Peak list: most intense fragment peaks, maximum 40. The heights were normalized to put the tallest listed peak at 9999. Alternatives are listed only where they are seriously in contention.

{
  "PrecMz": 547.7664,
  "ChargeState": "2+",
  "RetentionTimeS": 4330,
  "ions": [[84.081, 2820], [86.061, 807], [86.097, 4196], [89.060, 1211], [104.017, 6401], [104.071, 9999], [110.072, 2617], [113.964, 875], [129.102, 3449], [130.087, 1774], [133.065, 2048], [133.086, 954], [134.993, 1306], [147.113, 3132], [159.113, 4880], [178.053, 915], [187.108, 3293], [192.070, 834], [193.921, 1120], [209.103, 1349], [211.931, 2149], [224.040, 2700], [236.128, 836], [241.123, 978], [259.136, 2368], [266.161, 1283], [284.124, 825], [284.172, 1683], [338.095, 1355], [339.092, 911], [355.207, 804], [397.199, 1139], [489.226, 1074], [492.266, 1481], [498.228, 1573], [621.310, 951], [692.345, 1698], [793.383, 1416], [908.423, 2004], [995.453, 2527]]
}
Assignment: VSDTAEHAHK - 99%
PTMs: none; Precursor error: +2.7 ppm; Cleavages seen: 9 of 9; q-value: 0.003; Precursor neutral mass: 1093.518 Da; Cleavage: one end was not made by the enzyme; Stretches of unproven order: none
Labelled peaks: 84.081 is immonium K-NH3, 110.072 is immonium H, 129.102 is y1-H2O, 130.087 is y1-NH3, 147.113 is y1, 159.113 is a2, 187.108 is b2, 266.161 is y2-H2O, 284.124 is b3-H2O, 284.172 is y2, 355.207 is y3, 397.199 is y7++, 489.226 is y9-H2O++, 492.266 is y4, 498.228 is y9++, 621.310 is y5, 692.345 is y6, 793.383 is y7, 908.423 is y8, 995.453 is y9

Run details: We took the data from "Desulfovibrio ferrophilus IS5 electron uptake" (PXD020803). The sample was sourced from Desulfovibrio ferrophilus. Protein cleavage by trypsin. The experiment used Q Exactive HF as its mass spectrometer.